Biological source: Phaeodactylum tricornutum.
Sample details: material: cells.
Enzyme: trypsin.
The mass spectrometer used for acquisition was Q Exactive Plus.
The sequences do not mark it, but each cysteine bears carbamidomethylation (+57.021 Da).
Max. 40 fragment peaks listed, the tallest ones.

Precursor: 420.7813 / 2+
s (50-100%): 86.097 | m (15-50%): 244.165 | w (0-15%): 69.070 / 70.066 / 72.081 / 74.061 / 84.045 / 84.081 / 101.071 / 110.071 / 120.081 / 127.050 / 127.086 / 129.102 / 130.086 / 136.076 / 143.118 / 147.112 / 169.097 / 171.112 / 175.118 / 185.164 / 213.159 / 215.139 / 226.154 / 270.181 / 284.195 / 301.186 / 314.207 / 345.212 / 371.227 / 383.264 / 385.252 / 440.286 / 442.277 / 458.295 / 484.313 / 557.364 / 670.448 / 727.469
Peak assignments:
mz,ion
147.112,y1
244.165,y2
345.212,y3
458.295,y4
557.364,y5
670.448,y6
727.469,y7
171.112,b2
284.195,b3
383.264,b4
129.102,y1-18
130.086,y1-17
226.154,y2-18
440.286,y4-18
270.181,y5-18^2
143.118,a2
185.164,internal IV-28
213.159,internal IV
215.139,internal LT
314.207,internal VLT
70.066,Imm-P
72.081,Imm-V
74.061,Imm-T
84.081,Imm-K-17
86.097,Imm-L/I
Putative peptide: LGIVLTPK
Estimated confidence: 99%
PTMs: none | Precursor error: +0.0 ppm | Matched intensity: 88% | Protein's organism: Phaeodactylum tricornutum | Neutral mass: 839.548 Da